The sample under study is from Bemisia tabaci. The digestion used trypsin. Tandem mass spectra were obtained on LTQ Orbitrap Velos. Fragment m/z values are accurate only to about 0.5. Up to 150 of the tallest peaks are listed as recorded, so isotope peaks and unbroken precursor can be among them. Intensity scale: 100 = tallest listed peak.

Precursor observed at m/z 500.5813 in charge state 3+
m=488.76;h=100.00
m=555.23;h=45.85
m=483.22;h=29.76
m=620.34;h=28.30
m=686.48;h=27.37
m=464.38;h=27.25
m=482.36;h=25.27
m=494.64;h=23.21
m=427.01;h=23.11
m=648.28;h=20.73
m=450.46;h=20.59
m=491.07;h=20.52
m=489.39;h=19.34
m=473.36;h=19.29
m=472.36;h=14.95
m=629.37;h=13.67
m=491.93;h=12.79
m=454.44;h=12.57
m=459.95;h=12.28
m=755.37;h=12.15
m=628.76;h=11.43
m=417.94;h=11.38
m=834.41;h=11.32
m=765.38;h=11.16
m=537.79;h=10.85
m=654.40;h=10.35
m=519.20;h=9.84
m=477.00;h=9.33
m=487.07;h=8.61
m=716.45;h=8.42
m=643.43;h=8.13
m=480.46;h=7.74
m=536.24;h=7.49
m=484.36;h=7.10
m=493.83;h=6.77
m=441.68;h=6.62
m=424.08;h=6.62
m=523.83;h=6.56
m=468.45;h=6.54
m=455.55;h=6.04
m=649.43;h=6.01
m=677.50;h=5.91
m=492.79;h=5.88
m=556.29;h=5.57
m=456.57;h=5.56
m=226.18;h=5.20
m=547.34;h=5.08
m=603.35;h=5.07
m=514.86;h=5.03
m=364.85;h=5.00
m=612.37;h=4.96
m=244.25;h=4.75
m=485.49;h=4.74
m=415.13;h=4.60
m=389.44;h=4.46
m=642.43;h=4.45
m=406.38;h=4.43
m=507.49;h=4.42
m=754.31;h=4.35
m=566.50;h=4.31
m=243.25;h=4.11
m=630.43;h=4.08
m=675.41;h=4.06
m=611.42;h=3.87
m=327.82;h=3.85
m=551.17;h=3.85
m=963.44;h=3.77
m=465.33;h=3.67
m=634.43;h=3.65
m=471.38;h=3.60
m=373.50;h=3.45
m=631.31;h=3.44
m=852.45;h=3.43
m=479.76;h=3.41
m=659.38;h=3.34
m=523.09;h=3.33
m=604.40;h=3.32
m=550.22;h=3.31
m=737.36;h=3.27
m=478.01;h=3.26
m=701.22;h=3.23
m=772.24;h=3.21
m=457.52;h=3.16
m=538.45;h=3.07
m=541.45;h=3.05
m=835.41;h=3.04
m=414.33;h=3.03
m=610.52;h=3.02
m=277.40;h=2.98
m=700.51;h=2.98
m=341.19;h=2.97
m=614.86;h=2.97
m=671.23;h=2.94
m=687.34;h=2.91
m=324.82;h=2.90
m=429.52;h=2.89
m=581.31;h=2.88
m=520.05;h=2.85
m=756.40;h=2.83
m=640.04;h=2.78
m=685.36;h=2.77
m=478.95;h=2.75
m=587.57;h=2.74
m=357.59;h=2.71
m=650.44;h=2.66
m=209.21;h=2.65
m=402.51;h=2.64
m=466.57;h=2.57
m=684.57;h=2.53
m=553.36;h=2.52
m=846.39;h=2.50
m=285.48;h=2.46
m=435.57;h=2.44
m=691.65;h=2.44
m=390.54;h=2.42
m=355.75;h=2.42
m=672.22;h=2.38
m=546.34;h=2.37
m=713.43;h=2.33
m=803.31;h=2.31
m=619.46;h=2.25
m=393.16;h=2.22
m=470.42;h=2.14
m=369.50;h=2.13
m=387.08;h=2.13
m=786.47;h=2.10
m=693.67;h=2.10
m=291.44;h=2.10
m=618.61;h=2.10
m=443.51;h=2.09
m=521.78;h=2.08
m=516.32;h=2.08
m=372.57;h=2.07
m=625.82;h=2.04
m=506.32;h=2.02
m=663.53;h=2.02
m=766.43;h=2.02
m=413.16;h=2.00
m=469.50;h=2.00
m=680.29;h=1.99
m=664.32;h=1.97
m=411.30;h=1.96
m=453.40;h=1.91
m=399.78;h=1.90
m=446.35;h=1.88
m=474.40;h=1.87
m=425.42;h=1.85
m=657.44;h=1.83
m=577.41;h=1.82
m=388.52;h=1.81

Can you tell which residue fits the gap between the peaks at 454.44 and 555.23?
A residue mass of 101.05, that of threonine (T), matches the observed gap of 100.79.

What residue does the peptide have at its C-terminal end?
K = lysine.

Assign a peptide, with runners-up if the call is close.
NKFEEPTVTYSGK
Confidence in the match: 0.90

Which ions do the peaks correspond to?
y8-H2O(2+) at 417.94, y8(2+) at 427.01, y4 at 454.44, b8-H2O(2+) at 464.38, b8(2+) at 473.36, y9-H2O(2+) at 482.36, parent-H2O(3+) at 494.64, b4 at 519.20, b4 iso1 at 520.05, y5 at 555.23, y5 iso1 at 556.29, y11-H2O(2+) or a5 at 620.34, y11(2+) at 629.37, b5 at 648.28, b5 iso1 at 649.43, y6 at 654.40, y7 at 755.37, y7 iso1 at 756.40, b7 at 846.39, y8 at 852.45

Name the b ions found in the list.
b4, b5, b7 and b8.